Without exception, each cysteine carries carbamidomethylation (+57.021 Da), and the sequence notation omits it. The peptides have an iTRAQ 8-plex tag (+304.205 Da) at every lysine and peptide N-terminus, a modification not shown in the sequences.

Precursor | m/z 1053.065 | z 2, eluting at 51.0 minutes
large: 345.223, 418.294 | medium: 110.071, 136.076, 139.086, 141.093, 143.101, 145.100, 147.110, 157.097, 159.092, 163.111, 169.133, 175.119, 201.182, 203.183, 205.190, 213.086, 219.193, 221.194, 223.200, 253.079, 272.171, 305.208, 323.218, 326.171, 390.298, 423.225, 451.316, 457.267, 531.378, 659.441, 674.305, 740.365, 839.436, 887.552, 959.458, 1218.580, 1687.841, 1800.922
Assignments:
418.294	b1
345.223	y3
175.119	y1
1218.580	y11
531.378	b2
659.441	b3
887.552	b5
959.458	y8
1687.841	y15
390.298	a1
Call: LLQLDGTTPICEDIGR [0.90]
Modifications: only the fixed ones | Formula: C83[13C]7H153N24[15N]O30S | Share of listed intensity explained: 32% | Bond coverage: 7 of 15 | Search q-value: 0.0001 | Source protein: Mitochondrial-processing peptidase subunit beta (C7M84_006669, A0A3R7STU0) | Residues: 397-412 | Taxon: Penaeus vannamei | Order not shown by the fragments: L4-D5, G6-T8, P9-D13, I14-G15

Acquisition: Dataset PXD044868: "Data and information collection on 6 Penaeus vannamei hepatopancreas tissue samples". Taxon: Penaeus vannamei. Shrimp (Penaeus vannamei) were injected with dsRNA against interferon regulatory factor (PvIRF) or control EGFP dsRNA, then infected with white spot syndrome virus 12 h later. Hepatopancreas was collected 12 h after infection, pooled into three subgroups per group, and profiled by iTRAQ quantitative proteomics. Sample details: material: hepatopancreas; treatment: white spot syndrome virus infection; time: 12 h post infection. Digestion was done with trypsin. Data were collected on Q Exactive HF.